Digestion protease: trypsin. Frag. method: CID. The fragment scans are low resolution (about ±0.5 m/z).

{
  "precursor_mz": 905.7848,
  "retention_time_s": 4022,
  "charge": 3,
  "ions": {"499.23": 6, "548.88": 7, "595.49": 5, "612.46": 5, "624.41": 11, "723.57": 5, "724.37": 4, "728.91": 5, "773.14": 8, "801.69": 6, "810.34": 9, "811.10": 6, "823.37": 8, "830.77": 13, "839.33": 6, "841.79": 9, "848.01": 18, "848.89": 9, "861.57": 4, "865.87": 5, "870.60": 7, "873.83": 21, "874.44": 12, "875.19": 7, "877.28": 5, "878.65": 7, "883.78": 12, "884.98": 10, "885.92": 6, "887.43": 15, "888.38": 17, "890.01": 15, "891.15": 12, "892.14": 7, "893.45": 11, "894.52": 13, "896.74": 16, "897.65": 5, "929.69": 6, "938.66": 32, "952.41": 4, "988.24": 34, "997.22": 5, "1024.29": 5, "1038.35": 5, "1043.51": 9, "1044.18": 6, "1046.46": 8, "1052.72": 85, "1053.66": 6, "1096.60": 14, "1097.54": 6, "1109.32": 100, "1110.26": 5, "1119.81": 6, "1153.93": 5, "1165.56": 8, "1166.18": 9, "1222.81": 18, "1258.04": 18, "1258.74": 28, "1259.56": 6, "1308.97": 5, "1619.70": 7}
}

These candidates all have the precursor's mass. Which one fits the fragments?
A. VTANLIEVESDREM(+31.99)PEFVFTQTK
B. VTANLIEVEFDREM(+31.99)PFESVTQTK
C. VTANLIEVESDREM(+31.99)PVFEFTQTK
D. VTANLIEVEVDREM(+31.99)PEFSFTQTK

VTANLIEVESDREM(+31.99)PEFVFTQTK, listed as A. A count of matched b and y ions gives 25 for A, 12 for B, 22 for C and 15 for D.

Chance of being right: 90%
Annotation: 1109.32 = y18++, 1052.72 = y17++, 988.24 = y16++, 938.66 = y15++, 873.83 = y14++, 1258.04 = y21++, 1222.81 = y20++, 1096.60 = y9, 830.77 = y13++, 624.41 = y5, 810.34 = b14++, 1043.51 = y17-H2O++, 1165.56 = y19++, 823.37 = b8-NH3, 773.14 = y12++, 1046.46 = b18++, 548.88 = y9++, 1619.70 = b14, 870.60 = y7, 1097.54 = y9 isotope, 499.23 = b5, 1308.97 = y22++, 728.91 = b13++, 997.22 = b17++, 595.49 = b6-NH3, 612.46 = b6, 952.41 = b9-NH3